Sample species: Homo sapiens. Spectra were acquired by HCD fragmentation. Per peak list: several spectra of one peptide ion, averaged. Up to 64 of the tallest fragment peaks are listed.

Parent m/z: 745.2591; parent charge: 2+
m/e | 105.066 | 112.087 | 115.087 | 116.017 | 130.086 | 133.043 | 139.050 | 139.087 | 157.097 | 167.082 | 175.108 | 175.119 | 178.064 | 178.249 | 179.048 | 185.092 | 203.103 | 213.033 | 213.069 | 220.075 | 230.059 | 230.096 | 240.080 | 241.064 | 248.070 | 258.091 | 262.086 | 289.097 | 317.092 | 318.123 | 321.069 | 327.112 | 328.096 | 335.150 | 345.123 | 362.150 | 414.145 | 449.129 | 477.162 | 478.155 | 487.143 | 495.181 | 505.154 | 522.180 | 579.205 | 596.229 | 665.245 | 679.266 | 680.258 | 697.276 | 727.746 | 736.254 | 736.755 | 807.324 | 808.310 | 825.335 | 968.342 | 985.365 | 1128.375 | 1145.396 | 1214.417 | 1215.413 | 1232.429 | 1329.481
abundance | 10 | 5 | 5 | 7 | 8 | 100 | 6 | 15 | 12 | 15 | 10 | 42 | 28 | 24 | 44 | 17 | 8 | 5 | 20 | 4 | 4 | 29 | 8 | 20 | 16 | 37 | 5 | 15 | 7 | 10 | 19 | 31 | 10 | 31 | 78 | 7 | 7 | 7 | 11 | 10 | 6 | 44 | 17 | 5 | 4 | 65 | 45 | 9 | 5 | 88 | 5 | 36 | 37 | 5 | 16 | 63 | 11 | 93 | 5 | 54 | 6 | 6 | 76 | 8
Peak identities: 175.119 (y1 +R), 335.150 (y2 +C[+57.0215]), 495.181 (y3 +C[+57.0215]), 596.229 (y4 +T), 697.276 (y5 +T), 825.335 (y6 +Q), 985.365 (y7 +C[+57.0215]), 1145.396 (y8 +C[+57.0215]), 1232.429 (y9 +S), 1329.481 (y10 +P), 665.245 (y10(2+)), 258.091 (b2 +C[+57.0215]P), 345.123 (b3 +S), 505.154 (b4 +C[+57.0215]), 318.123 (y2-NH3), 478.155 (y3-NH3), 579.205 (y4-NH3), 679.266 (y5-H2O), 807.324 (y6-H2O), 808.310 (y6-NH3), 968.342 (y7-NH3), 1128.375 (y8-NH3), 1214.417 (y9-H2O), 1215.413 (y9-NH3), 240.080 (b2-H2O), 327.112 (b3-H2O), 487.143 (b4-H2O), 133.043 (a1), 230.096 (a2), 477.162 (a4), 736.254 (prec-H2O(2+)), 157.097 (int PS-CO), 167.082 (int PS-H2O), 175.108 (int TT-CO), 185.092 (int PS), 203.103 (int TT), 220.075 (int SC[+57.0215]-CO), 230.059 (int SC[+57.0215]-H2O), 248.070 (int SC[+57.0215]), 262.086 (int TC[+57.0215]), 289.097 (int C[+57.0215]Q), 321.069 (int C[+57.0215]C[+57.0215]), 449.129 (int C[+57.0215]C[+57.0215]Q), 112.087 (imm R-NH3), 680.258 (y5-H2O+i), 736.755 (prec-H2O(2+)+i)
Top hit: C[+57.0215]PSC[+57.0215]C[+57.0215]QTTC[+57.0215]C[+57.0215]R
Certainty: near certain, 99%
Runners-up: none
Formula: C52H88N20O21S5
Order not fixed by the main ion series: none